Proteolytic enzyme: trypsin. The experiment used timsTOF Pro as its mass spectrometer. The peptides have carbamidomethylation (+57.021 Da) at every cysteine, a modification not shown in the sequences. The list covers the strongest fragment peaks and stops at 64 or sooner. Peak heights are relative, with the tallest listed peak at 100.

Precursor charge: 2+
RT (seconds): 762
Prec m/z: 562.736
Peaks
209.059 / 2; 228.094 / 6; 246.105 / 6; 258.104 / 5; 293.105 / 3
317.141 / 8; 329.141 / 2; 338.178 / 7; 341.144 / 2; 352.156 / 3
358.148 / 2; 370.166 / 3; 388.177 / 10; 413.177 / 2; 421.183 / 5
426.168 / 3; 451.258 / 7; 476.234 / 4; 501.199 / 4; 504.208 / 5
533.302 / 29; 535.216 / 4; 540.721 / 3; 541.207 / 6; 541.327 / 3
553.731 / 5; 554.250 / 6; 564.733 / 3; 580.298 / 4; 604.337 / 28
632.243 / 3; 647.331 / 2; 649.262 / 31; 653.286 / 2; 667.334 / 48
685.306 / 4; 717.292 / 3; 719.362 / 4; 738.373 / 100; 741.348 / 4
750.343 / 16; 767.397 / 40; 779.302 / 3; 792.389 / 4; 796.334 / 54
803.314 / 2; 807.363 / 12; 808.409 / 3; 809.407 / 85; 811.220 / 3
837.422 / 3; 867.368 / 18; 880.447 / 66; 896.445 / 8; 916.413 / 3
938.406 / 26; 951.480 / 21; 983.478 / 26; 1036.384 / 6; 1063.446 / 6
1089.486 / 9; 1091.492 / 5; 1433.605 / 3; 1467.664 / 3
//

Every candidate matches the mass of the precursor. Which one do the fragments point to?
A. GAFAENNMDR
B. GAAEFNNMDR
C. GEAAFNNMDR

C; GEAAFNNMDR. The counts of b and y ions that match are 2 for A, 4 for B and 7 for C.

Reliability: near certain
Matched peaks: 796.334 = y(6), 649.262 = y(5), 938.406 = y(8), 867.368 = y(7), 421.183 = y(3), 258.104 = b(3), 553.731 = p-H2O(2+), 535.216 = y(4), 779.302 = y(6)-NH3, 632.243 = y(5)-NH3, 329.141 = b(4)
Probably mixed in: SSAAAASEIYR (2+, m/z 563.27): 246.105 = b(3), 317.141 = b(4), 338.178 = y(2), 388.177 = b(5), 451.258 = y(3), 580.298 = y(4), 667.334 = y(5), 738.373 = y(6), 809.407 = y(7), 880.447 = y(8), 951.480 = y(9)